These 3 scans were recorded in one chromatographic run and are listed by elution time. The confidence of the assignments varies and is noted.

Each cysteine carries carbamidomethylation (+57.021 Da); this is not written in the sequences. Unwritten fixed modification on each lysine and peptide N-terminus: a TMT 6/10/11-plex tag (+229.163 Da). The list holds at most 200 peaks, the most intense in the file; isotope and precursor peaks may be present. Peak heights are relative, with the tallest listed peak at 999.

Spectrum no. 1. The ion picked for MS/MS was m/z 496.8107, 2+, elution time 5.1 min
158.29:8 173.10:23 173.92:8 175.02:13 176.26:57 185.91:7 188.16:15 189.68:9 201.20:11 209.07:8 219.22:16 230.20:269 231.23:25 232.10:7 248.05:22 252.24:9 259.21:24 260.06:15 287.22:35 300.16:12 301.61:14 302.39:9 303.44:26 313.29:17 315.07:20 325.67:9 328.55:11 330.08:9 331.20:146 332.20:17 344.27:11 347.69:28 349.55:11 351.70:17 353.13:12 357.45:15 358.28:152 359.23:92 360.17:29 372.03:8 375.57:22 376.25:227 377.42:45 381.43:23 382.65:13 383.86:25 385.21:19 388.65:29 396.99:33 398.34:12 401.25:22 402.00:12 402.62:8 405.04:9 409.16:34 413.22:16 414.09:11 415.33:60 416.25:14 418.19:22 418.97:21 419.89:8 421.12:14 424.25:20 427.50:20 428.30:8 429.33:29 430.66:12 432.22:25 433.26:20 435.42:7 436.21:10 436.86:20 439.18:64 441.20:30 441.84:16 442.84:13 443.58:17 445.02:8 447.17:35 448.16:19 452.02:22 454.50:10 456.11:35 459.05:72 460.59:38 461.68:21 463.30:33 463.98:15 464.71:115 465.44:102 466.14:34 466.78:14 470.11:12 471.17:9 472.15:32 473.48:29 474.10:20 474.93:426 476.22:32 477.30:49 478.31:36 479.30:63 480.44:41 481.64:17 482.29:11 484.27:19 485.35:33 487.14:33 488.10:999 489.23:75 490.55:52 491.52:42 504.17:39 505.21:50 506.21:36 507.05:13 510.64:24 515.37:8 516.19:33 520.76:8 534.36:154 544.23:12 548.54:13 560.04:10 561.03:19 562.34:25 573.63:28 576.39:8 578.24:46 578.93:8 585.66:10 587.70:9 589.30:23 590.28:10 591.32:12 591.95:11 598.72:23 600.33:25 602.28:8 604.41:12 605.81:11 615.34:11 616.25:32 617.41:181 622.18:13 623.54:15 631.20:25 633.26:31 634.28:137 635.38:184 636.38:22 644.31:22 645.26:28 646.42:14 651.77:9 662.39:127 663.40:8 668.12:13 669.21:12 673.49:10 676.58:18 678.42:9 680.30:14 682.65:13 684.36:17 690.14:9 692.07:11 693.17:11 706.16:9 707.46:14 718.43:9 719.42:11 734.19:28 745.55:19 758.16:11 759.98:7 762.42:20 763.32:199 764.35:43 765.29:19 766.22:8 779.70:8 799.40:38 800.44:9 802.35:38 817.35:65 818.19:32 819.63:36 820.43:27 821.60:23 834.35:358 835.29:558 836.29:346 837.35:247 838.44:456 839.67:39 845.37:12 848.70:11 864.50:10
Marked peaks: none made
Sequences that fit: unidentified

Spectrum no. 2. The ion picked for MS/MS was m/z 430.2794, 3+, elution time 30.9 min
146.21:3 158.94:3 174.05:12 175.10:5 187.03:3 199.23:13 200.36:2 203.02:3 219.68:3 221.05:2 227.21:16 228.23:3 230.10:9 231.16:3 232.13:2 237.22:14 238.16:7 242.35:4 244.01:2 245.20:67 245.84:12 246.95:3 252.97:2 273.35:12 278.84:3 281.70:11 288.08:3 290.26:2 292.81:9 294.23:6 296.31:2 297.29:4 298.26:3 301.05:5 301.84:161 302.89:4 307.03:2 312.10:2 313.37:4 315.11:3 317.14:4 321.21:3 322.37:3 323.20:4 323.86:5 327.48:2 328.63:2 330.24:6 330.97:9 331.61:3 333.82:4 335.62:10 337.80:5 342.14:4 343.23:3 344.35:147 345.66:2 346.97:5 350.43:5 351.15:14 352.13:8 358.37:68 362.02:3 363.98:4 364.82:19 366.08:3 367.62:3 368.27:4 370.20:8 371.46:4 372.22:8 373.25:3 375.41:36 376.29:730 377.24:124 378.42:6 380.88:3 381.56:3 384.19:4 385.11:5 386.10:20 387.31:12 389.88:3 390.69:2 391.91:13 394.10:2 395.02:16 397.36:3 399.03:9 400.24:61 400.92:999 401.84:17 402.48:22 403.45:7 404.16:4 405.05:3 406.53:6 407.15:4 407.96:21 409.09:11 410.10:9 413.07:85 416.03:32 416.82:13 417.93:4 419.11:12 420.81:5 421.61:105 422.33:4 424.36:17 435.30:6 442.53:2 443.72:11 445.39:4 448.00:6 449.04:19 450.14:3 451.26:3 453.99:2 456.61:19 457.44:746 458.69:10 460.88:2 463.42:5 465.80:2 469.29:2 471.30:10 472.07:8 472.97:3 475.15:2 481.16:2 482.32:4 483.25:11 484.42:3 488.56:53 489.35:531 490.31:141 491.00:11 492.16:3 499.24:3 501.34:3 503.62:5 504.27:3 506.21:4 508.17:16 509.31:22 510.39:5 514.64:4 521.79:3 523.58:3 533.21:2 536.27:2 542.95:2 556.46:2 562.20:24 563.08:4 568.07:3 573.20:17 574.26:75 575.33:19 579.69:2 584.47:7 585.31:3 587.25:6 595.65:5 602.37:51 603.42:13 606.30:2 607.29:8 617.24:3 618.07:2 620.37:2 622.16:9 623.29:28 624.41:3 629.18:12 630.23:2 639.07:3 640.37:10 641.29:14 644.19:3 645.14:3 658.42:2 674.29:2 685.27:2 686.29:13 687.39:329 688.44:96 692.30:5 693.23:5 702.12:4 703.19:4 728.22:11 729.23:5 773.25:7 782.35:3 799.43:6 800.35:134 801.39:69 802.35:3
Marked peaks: 245.20 -> y2²⁺, 301.84 -> y3²⁺, 344.35 -> b5²⁺, 376.29 -> y1, 377.24 -> y1 13C, 400.92 -> b6²⁺, 457.44 -> b7²⁺, 489.35 -> y2, 490.31 -> y2 13C, 574.26 -> b4, 575.33 -> b4 13C, 602.37 -> y3, 603.42 -> y3 13C, 687.39 -> b5, 688.44 -> b5 13C, 800.35 -> b6, 801.39 -> b6 13C
Sequences that fit:
#1 GASEIILK, favoured, 75%
#2 none of these, outside chance, 25%

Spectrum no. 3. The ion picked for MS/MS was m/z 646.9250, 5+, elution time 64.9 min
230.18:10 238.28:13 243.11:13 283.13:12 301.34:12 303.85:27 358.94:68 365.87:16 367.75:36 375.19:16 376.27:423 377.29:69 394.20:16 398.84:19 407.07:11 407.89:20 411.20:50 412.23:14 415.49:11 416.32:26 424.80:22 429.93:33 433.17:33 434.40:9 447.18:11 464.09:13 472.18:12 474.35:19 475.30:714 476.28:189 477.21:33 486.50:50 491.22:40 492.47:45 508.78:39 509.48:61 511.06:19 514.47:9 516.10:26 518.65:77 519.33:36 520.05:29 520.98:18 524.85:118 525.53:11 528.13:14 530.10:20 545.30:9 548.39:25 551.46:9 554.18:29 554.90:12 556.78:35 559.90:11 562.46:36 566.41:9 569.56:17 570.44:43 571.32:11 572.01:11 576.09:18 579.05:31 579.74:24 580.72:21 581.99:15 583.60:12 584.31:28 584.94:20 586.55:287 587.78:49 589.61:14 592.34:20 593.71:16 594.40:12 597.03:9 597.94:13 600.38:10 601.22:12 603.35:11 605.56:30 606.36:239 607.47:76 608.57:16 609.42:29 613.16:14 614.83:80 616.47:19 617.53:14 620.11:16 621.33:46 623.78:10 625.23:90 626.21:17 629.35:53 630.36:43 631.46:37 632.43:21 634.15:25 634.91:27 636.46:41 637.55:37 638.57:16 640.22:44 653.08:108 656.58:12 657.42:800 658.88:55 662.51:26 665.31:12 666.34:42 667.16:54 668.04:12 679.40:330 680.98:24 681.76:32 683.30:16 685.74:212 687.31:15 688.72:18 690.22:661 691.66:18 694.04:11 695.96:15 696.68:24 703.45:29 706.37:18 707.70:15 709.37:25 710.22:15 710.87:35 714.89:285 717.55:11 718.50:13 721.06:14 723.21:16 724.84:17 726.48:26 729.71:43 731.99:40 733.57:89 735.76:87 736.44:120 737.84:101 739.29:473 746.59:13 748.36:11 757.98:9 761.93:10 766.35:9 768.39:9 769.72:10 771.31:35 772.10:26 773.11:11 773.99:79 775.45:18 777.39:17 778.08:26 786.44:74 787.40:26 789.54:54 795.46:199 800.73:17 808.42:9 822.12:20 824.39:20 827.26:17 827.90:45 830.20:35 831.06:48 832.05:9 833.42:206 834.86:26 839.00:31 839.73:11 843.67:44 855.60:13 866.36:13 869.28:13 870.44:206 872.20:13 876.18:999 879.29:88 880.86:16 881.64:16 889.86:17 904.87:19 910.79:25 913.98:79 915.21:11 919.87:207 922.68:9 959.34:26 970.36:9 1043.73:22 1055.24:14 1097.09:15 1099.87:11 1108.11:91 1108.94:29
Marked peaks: none made
Sequences that fit: unassigned

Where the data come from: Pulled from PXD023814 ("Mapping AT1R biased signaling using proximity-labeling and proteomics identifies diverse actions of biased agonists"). The origin of the sample is Homo sapiens. The study maps proteins near the angiotensin II type 1 receptor (AT1R) after stimulation with six ligands of different bias (full agonist, partial agonist, G protein-biased and beta-arrestin-biased agonists) at 90 s, 10 min and 60 min, using APEX peroxidase proximity labeling in receptor-overexpressing cells. Biotinylated proteins were enriched and quantified by multiplexed TMT proteomics, with four independent experiments per time point. The proteins were cleaved with trypsin. Fragmentation was carried out by CID. Expect fragment mass errors of up to 0.5 m/z.